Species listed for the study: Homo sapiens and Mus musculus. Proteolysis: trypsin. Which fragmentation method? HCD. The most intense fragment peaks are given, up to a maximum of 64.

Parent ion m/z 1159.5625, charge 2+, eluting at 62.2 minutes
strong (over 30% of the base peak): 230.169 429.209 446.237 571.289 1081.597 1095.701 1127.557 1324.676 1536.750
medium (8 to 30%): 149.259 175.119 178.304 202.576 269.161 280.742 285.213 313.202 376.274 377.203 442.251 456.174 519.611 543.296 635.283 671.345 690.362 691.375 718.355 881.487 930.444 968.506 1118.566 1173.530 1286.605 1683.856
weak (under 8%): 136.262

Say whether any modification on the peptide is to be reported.
Yes (a TMT 6/10/11-plex tag on the N-terminus and oxidation on M1).

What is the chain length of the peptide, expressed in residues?
Length: 18 residues.

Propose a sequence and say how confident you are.
1. [TMT6plex]-M[Oxidation]EEFPDQDISPLPQPSSR (secure, 99%)

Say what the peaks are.
175.12: y(1), 230.17: whole tag, 377.20: b(1), 429.21: y(4)-NH3, 442.25: b(2)-CH4SO, 446.24: y(4), 456.17: internal PDQD, 571.29: b(3)-CH4SO, 635.28: b(3), 671.35: y(6), 718.36: b(4)-CH4SO, 881.49: y(8), 930.44: b(6)-CH4SO, 968.51: y(9), 1081.60: y(10), 1127.56: parent-CH4SO 2+, 1173.53: b(8)-CH4SO, 1286.61: b(9)-CH4SO, 1324.68: y(12), 1536.75: y(14), 1683.86: y(15)

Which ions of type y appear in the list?
y1, y4, y6, y8, y9, y10, y12, y14 and y15.

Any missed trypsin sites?
No site was missed.